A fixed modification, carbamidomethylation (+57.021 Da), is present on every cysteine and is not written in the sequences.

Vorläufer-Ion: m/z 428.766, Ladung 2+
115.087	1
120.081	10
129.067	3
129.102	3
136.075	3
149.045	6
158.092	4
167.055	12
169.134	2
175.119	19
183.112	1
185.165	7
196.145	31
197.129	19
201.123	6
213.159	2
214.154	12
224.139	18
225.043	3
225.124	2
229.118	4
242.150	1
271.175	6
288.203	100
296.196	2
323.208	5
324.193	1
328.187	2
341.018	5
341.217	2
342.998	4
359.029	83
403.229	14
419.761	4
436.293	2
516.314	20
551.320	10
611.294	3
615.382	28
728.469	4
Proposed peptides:
  QLVIDLR (moderate, 70%)
  another sequence or form (very low, 30%)
Precursor neutral mass: 855.517 Da
Peak labels: y1 175.119; y2 288.203; y3 403.229; y4 516.314; y5 615.382; y6 728.469; b2 242.150; b3 341.217; y1-NH3 158.092; y2-NH3 271.175; b2-H2O 224.139; b2-NH3 225.124; b3-H2O 323.208; b3-NH3 324.193; b4-H2O 436.293; b5-H2O 551.320; a2 214.154; parent-H2O++ 419.761; internal LV-CO 185.165; internal ID-CO 201.123; internal LV 213.159; internal ID 229.118; internal VID 328.187

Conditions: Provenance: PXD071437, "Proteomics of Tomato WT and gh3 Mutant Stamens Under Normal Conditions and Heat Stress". The analysed material came from Solanum lycopersicum. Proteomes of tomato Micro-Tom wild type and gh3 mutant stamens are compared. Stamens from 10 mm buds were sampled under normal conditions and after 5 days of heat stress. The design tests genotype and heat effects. Experimental condition: strain: Micro-Tom; material: stamens from 10 mm floral buds. Enzyme used for proteolysis: trypsin. Spectra were acquired on Q Exactive.